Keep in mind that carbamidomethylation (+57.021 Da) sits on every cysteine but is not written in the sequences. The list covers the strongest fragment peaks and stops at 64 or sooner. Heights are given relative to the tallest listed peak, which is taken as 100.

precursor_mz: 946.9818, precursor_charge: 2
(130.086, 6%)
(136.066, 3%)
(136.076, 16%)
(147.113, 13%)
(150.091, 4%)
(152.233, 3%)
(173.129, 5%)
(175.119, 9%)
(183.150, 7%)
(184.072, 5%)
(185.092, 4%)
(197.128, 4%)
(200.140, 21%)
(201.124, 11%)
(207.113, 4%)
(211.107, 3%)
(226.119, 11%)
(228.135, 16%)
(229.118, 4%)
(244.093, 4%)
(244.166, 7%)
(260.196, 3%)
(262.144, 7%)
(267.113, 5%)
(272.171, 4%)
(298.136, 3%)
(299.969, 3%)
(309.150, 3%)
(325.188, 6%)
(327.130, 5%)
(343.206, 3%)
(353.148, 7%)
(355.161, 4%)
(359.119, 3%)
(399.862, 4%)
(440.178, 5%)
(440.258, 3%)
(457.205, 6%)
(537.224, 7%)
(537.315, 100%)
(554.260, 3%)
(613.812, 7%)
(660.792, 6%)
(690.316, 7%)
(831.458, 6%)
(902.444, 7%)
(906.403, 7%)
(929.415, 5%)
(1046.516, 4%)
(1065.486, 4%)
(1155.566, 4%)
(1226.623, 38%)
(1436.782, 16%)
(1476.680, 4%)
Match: NLNDPLPQVYSDPPAPR
Estimated probability: 0.99
Runners-up: nothing close
Monoisotopic mass: 1891.9428 Da; Matched intensity: 64%; Bond coverage: 10 of 16; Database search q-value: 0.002; From protein: WDHD1/CFT4 second beta-propeller domain-containing protein (ctf-4, Q19520); Position in protein: 418-434; Species: Caenorhabditis elegans; Neutral mass: 1891.949 Da; Order not shown by the fragments: N1-L2, N3-D4, P7-V9, Y10-D12
Labelled peaks: 136.08 is imm. Y | 175.12 is y1 | 200.14 is a2 | 211.11 is b2-17 | 226.12 is int(PQ) | 228.14 is b2 | 272.17 is y2 | 325.19 is int(PQV) | 327.13 is int(NDP) | 343.21 is y3 | 440.18 is b4-17 | 440.26 is y4 | 457.21 is b4 | 537.22 is b5-17 | 537.32 is y5 | 554.26 is b5 | 613.81 is y11^2 | 690.32 is int(PQVYSD) | 902.44 is y8 | 1226.62 is y11 | 1436.78 is y13

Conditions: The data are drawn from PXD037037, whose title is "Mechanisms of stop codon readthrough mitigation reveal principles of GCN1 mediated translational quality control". Species in the dataset: Caenorhabditis elegans and Homo sapiens. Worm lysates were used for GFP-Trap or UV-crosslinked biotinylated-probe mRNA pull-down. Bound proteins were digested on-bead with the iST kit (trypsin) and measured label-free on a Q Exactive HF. The sample was digested using trypsin. Tandem mass spectra were obtained on Q Exactive HF by means of HCD fragmentation.